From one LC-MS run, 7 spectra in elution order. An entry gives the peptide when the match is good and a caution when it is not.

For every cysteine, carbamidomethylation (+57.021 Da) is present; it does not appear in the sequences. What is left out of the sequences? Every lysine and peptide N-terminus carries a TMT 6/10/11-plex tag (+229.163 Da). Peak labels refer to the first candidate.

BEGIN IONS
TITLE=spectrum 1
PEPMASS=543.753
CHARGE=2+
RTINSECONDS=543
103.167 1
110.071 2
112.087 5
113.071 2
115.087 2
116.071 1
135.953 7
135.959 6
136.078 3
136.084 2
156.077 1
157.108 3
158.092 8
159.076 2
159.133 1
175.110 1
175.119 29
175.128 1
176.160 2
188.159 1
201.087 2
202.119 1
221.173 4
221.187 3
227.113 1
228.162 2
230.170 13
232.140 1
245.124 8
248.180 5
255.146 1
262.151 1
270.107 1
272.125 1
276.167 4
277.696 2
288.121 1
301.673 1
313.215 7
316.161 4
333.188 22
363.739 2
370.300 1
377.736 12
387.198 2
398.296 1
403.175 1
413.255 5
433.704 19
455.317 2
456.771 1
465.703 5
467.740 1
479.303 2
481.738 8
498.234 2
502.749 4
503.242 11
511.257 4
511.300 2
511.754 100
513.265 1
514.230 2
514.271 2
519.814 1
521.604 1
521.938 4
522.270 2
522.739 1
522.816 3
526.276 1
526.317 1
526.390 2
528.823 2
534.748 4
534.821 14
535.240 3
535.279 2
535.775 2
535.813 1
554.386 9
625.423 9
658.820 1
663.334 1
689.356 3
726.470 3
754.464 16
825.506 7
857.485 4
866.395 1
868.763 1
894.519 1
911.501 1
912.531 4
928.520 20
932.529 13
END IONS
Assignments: none
Proposed peptide: no peptide assigned

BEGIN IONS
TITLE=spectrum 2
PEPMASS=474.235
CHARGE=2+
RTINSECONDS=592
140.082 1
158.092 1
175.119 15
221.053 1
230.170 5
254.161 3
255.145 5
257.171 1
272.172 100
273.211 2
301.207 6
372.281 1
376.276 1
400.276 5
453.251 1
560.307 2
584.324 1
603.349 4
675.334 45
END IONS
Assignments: none
Proposed peptide: no peptide assigned

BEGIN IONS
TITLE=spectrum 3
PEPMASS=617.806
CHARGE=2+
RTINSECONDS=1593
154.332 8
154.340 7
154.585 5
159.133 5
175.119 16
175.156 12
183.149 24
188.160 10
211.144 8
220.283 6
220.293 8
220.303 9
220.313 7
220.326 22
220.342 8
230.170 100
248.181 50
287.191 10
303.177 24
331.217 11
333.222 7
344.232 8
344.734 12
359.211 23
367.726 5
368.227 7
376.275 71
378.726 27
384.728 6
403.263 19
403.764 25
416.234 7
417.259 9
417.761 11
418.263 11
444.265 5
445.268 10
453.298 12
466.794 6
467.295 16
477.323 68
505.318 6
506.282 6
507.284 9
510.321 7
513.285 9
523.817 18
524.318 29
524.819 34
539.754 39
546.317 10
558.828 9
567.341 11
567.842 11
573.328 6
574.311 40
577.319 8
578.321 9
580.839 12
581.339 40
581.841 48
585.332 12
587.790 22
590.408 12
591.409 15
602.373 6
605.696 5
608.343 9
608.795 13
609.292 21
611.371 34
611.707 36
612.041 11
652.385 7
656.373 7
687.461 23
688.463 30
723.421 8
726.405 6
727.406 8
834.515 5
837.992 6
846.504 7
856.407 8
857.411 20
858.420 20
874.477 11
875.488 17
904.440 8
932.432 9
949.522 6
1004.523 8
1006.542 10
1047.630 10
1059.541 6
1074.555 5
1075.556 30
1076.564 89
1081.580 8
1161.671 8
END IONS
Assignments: none
Proposed peptide: not identified

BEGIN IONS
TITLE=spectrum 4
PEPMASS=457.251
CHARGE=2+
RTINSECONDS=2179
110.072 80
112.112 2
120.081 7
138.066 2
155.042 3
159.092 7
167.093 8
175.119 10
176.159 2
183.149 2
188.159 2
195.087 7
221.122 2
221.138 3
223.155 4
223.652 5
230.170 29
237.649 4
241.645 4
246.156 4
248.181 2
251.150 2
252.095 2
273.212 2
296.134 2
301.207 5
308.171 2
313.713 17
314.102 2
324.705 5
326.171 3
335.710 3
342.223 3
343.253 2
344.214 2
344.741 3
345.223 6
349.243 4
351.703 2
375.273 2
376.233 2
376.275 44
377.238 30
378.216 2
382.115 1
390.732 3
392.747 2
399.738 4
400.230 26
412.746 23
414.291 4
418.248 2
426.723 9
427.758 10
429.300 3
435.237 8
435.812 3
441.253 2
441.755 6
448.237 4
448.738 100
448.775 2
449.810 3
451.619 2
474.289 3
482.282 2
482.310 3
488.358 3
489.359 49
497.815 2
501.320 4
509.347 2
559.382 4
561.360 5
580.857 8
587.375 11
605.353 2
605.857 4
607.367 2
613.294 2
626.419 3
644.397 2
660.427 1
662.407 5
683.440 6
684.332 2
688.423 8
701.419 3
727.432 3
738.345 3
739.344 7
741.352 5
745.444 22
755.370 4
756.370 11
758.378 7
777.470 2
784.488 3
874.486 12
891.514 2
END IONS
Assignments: none
Proposed peptide: none found
Some peaks fit a peptide that may have been co-isolated: FPLTGHLK/3 at m/z 457.62, with 376.275 is y1, 474.289 is b2, 489.359 is y2, 587.375 is b3, 626.419 is y3, 683.440 is y4, 688.423 is b4, 745.444 is b5, 784.488 is y5

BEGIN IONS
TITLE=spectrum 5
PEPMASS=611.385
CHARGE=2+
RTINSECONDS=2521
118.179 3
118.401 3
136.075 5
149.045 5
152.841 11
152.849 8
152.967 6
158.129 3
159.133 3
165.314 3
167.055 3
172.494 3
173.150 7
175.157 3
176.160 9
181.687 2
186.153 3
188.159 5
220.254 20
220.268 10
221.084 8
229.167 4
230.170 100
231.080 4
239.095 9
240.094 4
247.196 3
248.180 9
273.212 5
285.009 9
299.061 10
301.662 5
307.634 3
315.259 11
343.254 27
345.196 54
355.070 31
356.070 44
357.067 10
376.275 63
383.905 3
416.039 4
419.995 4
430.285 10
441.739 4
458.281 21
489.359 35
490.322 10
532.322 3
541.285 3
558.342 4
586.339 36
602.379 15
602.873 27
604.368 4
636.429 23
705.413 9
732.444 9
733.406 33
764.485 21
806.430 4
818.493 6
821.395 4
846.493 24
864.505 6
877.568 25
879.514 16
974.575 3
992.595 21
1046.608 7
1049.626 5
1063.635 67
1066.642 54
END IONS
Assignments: none
Proposed peptide: no reliable match

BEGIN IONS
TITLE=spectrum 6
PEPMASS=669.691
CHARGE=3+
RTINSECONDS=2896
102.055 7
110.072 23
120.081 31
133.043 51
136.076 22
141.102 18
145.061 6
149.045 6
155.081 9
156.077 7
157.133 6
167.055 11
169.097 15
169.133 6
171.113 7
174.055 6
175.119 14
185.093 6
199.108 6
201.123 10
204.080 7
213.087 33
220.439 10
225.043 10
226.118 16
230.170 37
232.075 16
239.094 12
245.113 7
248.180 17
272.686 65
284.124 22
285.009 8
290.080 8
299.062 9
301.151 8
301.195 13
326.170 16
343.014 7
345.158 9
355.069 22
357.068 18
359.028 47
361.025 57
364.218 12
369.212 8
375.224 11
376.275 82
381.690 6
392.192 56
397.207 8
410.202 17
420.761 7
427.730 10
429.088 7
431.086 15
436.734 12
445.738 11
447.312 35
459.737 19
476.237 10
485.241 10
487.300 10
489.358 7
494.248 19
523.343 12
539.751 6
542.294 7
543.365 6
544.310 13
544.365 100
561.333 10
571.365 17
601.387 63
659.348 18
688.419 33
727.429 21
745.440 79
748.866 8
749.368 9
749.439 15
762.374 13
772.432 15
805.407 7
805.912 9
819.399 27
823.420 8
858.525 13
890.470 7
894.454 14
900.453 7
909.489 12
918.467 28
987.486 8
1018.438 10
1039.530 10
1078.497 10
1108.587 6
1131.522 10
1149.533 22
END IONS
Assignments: none
Proposed peptide: unassigned

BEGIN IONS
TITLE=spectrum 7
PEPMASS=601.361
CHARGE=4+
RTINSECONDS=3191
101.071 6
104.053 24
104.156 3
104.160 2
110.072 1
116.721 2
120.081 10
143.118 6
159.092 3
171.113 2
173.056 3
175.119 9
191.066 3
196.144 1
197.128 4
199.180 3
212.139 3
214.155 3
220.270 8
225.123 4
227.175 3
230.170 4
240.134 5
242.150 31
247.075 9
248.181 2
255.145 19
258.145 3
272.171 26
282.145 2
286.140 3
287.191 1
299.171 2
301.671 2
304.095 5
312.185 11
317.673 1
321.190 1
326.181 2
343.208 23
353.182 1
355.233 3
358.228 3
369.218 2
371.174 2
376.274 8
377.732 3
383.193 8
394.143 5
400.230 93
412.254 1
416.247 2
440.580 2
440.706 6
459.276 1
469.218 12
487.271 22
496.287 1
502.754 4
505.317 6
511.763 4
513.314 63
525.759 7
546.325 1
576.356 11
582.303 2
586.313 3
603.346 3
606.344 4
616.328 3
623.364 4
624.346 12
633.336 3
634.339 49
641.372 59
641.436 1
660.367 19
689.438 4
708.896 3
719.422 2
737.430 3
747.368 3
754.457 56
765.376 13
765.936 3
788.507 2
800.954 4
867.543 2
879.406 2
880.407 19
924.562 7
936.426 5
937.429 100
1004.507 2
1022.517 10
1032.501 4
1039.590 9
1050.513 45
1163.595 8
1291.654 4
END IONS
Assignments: 376.274 is y1, 505.317 is y2, 576.356 is y3, 689.438 is y4, 546.325 is b9 2+, 603.346 is b10 2+, 660.367 is b11 2+, 708.896 is b12 2+, 800.954 is b14 2+, 110.072 is imm H, 230.170 is tag ion
Proposed peptide: LAAGVAHEINNPLAIIAEK
Match confidence: low, 50%
Next best: anything else [low, 50%]
Probable co-eluting peptide: GAEFMDGILQIGAPR/3 at m/z 601.99, with 175.119 is y1, 272.171 is y2, 343.208 is y3, 358.228 is b2, 400.230 is y4, 487.271 is b3, 513.314 is y5, 634.339 is b4, 641.372 is y6, 754.457 is y7, 765.376 is b5, 867.543 is y8, 880.407 is b6, 924.562 is y9, 937.429 is b7, 1039.590 is y10, 1050.513 is b8, 1163.595 is b9, 1291.654 is b10

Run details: Organism of origin: Oceanidesulfovibrio marinus. Experimental condition: run type: fraction series; strain: CS1; material: cells. The proteins were cleaved with trypsin. Measured on Q Exactive Plus (HCD).